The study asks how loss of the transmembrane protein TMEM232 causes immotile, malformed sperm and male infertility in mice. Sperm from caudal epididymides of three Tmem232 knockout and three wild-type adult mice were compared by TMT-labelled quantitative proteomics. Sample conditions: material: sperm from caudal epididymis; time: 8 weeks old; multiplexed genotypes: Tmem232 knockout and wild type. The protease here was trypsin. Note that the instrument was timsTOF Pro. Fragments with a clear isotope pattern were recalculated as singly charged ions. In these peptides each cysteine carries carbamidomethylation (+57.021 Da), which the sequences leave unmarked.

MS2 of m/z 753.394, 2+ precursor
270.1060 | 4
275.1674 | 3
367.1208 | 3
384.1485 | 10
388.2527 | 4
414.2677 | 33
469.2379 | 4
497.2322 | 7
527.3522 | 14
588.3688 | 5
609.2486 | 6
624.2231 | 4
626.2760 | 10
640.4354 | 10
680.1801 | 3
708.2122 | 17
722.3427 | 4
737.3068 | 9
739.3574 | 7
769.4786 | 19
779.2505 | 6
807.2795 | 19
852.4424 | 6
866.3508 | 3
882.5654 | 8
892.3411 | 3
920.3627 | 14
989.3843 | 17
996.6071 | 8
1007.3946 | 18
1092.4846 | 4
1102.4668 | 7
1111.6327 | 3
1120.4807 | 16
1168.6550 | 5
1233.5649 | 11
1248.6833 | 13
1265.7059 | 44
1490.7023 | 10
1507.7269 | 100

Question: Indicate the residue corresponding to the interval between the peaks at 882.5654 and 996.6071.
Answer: Subtraction gives 114.0417, which matches the residue mass of asparagine (N) (114.0429).

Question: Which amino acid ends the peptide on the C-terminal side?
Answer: Lysine, symbol K.

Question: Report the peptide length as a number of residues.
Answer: The peptide is 14 residues long.

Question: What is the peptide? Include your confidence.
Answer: (pyro)-QEPGDNLEILPGLK (confidence 99%)

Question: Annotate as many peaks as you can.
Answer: 414.27 -> y4; 527.35 -> y5; 640.44 -> y6; 769.48 -> y7; 882.57 -> y8; 996.61 -> y9; 1111.63 -> y10; 1168.66 -> y11; 1265.71 -> y12; 624.22 -> b6; 737.31 -> b7; 866.35 -> b8; 1248.68 -> y12-NH3; 270.11 -> internal PGD; 384.15 -> internal PGDN; 497.23 -> internal PGDNL; 626.28 -> internal PGDNLE

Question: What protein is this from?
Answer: Epididymal secretory glutathione peroxidase (Gpx5, P21765), residues 107 to 120.

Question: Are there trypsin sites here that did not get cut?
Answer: Missed sites: 0.

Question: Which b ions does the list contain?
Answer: b6, b7 and b8.

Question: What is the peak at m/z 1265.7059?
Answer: m/z 1265.7059 is identified as y12, representing the last 12 residues (PGDNLEILPGLK), charge 1+.